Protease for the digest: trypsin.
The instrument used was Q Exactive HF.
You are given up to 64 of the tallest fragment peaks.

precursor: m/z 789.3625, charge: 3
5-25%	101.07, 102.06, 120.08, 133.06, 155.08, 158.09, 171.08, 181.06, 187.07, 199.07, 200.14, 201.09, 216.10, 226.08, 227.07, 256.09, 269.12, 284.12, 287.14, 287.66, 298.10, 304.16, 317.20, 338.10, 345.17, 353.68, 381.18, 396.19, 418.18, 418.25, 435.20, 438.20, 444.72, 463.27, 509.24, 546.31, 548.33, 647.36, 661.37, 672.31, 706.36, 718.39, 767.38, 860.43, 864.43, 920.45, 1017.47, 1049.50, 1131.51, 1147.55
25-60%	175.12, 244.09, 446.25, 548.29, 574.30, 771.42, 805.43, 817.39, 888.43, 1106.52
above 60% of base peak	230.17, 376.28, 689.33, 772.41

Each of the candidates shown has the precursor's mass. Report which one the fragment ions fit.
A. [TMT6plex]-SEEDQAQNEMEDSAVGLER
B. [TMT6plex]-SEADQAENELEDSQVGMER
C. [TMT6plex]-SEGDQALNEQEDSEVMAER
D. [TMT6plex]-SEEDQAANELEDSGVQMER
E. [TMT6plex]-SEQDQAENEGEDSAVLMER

Final answer: E, [TMT6plex]-SEQDQAENEGEDSAVLMER.

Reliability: almost certain
Peak annotations: 175.12 is y(1) +R | 304.16 is y(2) +E | 435.20 is y(3) +M | 548.29 is y(4) +L | 647.36 is y(5) +V | 718.39 is y(6) +A | 805.43 is y(7) +S | 920.45 is y(8) +D | 1049.50 is y(9) +E | 1106.52 is y(10) +G | 317.20 is b(1) +[TMT6plex]-S | 446.25 is b(2) +E | 574.30 is b(3) +Q | 689.33 is b(4) +D | 817.39 is b(5) +Q | 888.43 is b(6) +A | 1017.47 is b(7) +E | 1131.51 is b(8) +N | 158.09 is y(1)-NH3 | 287.14 is y(2)-NH3 | 418.18 is y(3)-NH3 | 672.31 is b(4)-NH3 | 418.25 is a(2) | 546.31 is a(3) | 860.43 is a(6) | 187.07 is EG internal | 201.09 is AE internal | 216.10 is QD-CO internal | 244.09 is QD internal | 101.07 is immonium Q | 102.06 is immonium E | 230.17 is intact tag